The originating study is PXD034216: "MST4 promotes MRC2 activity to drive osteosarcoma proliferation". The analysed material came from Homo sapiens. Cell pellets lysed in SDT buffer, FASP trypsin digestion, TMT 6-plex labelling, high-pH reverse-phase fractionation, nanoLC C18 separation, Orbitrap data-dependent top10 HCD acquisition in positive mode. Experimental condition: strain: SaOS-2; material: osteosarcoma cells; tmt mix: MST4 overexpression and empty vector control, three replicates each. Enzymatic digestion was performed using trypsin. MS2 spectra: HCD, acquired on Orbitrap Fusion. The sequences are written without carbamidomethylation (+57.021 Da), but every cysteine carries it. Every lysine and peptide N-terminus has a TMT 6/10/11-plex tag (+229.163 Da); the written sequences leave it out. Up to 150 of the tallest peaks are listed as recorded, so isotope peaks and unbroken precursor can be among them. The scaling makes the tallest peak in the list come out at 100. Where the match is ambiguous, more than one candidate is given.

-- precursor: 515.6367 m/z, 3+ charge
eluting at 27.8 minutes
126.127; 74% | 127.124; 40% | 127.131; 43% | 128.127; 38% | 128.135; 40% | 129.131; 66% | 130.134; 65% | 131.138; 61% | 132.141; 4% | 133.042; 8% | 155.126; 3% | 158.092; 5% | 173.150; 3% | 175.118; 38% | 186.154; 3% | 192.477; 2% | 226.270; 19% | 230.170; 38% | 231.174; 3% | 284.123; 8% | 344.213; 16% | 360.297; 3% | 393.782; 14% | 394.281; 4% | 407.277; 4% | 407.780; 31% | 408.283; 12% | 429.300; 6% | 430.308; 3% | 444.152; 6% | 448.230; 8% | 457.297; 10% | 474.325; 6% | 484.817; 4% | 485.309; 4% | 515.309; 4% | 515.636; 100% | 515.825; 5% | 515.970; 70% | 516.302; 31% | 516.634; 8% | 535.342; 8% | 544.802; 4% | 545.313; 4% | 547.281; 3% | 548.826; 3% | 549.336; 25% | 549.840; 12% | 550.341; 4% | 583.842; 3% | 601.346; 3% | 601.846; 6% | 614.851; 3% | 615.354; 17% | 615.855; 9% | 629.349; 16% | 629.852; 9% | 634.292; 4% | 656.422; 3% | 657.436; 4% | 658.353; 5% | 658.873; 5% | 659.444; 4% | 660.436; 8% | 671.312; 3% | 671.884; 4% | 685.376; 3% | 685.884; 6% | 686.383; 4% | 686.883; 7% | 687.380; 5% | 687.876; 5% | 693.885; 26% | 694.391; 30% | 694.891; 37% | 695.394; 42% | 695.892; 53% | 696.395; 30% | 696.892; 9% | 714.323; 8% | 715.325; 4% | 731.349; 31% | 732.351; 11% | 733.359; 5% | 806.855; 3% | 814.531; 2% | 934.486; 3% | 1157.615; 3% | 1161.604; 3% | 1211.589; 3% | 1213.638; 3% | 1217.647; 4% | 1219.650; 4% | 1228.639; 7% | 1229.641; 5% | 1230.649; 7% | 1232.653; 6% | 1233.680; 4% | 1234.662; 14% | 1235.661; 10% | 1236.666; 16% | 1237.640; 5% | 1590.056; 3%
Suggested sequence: NLKPGECLR, 99%
Chemical formula: C61[13C]8H119N17[15N]2O18S; Monoisotopic mass: 1543.8910 Da; Error: -1.8 ppm; Intensity explained: 65%; Protein match: Galectin-1 (LGALS1, P09382); Residues: 11-19; Precursor neutral mass: 1543.888 Da; Termini: one end was not made by the enzyme; Stretches of unproven order: none
Annotated peaks: y1+ (175.118), y3+ (448.230), y5+ (634.292), y6+ (731.349), y7++ (544.802), y8++ (601.346), b1+ (344.213), b2+ (457.297), b3++ (407.780), b5++ (484.817), b6++ (549.336), b7++ (629.349), b8++ (685.884), y1-NH3+ (158.092), y6-NH3+ (714.323), a2+ (429.300), parent+++ (515.636), int PGE (284.123), int PGEC (444.152), C(cam) immonium (133.042), whole tag (230.170), reporter (126.127), reporter (127.124), reporter (127.131), reporter (128.127), reporter (128.135), reporter (129.131), reporter (130.134), reporter (131.138), reporter iso1 (132.141), whole tag iso1 (231.174), b3++ iso1 (408.283), a2+ iso1 (430.308), parent+++ iso1 (515.970), parent+++ iso2 (516.302), parent+++ iso3 (516.634), b6++ iso1 (549.840), b6++ iso2 (550.341), b7++ iso1 (629.852), b8++ iso1 (686.383), y6-NH3+ iso1 (715.325), y6+ iso1 (732.351), y6+ iso2 (733.359)